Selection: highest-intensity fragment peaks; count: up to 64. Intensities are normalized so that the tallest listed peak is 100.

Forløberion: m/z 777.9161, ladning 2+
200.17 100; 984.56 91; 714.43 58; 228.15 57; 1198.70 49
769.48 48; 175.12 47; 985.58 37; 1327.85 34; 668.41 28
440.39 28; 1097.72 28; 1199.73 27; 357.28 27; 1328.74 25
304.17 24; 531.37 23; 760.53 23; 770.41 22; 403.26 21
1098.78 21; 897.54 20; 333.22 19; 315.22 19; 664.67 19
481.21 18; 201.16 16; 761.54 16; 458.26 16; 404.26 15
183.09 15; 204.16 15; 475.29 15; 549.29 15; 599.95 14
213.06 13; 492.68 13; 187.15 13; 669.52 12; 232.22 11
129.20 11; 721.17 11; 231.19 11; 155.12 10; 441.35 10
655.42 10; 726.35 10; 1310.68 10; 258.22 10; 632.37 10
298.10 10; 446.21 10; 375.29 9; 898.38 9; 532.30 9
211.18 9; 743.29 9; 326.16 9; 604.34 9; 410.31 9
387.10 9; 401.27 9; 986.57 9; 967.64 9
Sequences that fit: {"NLETLSQTHKVER": "99%"}
Chemical formula: C65H111N21O23; Intensity explained: 65%; Residues the ladder does not order: none
Interpreted peaks:
200.17 100 = a2; 984.56 91 = y8; 714.43 58 = n/a; 228.15 57 = b2; 1198.70 49 = y10
769.48 48 = y6; 175.12 47 = y1; 985.58 37 = y8 isotope; 1327.85 34 = y11; 668.41 28 = y5
440.39 28 = y7-H2O²⁺ or b4-H2O; 1097.72 28 = y9; 1199.73 27 = y10 isotope; 357.28 27 = b3; 1328.74 25 = y11 isotope
304.17 24 = y2; 531.37 23 = y4; 760.53 23 = n/a; 770.41 22 = y6 isotope; 403.26 21 = y3
1098.78 21 = y9 isotope; 897.54 20 = y7; 333.22 19 = n/a; 315.22 19 = n/a; 664.67 19 = y11²⁺
481.21 18 = n/a; 201.16 16 = n/a; 761.54 16 = n/a; 458.26 16 = b4; 404.26 15 = n/a
183.09 15 = n/a; 204.16 15 = n/a; 475.29 15 = n/a; 549.29 15 = n/a; 599.95 14 = y10²⁺
213.06 13 = n/a; 492.68 13 = n/a; 187.15 13 = n/a; 669.52 12 = y5 isotope; 232.22 11 = n/a
129.20 11 = n/a; 721.17 11 = y12²⁺; 231.19 11 = n/a; 155.12 10 = n/a; 441.35 10 = n/a
655.42 10 = n/a; 726.35 10 = n/a; 1310.68 10 = y11-NH3; 258.22 10 = n/a; 632.37 10 = n/a
298.10 10 = n/a; 446.21 10 = n/a; 375.29 9 = n/a; 898.38 9 = y7 isotope; 532.30 9 = y4 isotope
211.18 9 = b2-NH3; 743.29 9 = n/a; 326.16 9 = n/a; 604.34 9 = n/a; 410.31 9 = n/a
387.10 9 = n/a; 401.27 9 = n/a; 986.57 9 = n/a; 967.64 9 = n/a

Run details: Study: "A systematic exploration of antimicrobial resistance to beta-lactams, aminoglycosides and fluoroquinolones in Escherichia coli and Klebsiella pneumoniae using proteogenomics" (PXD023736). The sample derives from Escherichia coli. Sample details: material: cell pellet; medium: Mueller-Hinton II broth; time: overnight culture. The enzyme used for digestion was trypsin. Mass spectrometer: Orbitrap Fusion Lumos. Fragmentation method: HCD. MS2 resolution: low (0.5 m/z tolerance).